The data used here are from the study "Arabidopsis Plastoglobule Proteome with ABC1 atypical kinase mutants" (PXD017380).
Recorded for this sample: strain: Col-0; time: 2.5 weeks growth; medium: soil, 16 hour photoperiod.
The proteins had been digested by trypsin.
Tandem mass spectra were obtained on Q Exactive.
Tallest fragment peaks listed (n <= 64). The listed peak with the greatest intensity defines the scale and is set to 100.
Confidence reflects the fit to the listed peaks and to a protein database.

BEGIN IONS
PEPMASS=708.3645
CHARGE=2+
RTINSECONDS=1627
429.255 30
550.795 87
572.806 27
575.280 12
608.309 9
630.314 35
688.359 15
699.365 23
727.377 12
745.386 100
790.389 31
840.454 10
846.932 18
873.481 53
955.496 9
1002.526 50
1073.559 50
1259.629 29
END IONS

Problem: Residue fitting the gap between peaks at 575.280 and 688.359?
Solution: The gap amounts to 113.079; the matching residue is leucine or isoleucine (L/I) at residue mass 113.084.

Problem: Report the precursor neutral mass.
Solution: Subtract 1.00728 from the m/z and multiply the result by 2: 1414.714 Da.

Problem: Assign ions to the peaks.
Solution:
* 745.386 = y7
* 873.481 = y8
* 1002.526 = y9
* 1073.559 = y10
* 630.314 = y12++
* 1259.629 = y12
* 572.806 = y11++
* 699.365 = precursor-H2O++
* 688.359 = y6
* 575.280 = y5
* 727.377 = y7-H2O

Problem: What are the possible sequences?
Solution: GVDAAEKGLEAAER
Confidence: 0.99

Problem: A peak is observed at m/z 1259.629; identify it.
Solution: The peak at m/z 1259.629 is y12: the last 12 residues (DAAEKGLEAAER), charge 1+.

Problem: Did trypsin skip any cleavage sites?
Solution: Missed cleavages: 1; C-terminal to K7.

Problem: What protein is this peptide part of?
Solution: YCF37 (AXX17_At2g19300, A0A178VUP0), residues 104 to 117 (not unique: other genes encoding it, 1).